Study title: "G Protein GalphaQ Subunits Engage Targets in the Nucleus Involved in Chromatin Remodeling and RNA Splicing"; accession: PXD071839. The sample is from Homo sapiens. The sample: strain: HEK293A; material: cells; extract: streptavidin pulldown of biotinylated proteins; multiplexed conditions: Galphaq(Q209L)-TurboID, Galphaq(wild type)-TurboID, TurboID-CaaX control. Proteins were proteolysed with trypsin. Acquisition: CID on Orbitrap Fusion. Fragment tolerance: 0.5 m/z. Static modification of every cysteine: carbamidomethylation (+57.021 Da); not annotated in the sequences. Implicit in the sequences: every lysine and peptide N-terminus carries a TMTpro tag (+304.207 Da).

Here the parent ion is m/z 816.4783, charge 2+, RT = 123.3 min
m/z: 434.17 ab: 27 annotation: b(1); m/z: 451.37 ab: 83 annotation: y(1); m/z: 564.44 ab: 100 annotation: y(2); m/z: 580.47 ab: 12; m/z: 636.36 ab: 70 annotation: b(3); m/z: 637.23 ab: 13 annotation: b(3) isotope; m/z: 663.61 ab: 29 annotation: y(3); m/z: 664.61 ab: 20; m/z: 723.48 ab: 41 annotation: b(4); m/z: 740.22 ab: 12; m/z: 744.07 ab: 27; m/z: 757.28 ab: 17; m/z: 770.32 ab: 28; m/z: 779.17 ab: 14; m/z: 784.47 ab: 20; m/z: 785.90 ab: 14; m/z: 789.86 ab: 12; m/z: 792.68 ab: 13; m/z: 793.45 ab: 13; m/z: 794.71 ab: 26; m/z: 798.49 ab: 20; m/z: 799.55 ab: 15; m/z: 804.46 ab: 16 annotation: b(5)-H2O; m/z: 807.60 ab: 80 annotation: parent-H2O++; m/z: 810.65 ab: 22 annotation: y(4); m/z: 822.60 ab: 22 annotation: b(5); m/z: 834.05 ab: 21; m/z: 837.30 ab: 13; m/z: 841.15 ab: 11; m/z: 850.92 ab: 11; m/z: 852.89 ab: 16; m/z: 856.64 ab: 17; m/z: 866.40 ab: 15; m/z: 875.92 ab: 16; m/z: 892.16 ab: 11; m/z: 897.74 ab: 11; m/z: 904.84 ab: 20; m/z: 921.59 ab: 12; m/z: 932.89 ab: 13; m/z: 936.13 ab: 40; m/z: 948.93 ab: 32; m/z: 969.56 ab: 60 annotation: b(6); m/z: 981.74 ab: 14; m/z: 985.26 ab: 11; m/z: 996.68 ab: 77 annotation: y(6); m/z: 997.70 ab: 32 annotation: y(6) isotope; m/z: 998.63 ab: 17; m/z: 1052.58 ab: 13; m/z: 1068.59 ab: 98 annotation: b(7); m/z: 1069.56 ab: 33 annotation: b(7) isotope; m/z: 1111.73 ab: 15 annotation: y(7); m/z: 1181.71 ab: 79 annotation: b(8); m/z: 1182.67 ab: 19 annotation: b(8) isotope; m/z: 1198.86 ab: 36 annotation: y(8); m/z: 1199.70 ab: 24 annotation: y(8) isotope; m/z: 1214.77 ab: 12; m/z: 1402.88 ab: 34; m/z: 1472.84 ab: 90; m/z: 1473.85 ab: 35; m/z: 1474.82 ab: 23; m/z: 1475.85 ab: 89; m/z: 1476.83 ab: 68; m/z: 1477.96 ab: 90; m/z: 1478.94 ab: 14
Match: ESDSVFVLK 99%
Mods: only the fixed ones | Elemental formula: C62[13C]14H124N12[15N]4O22 | Explained intensity: 49% | Backbone bonds with an ion: 8 of 8 | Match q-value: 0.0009 | Residues whose order the peaks leave open: none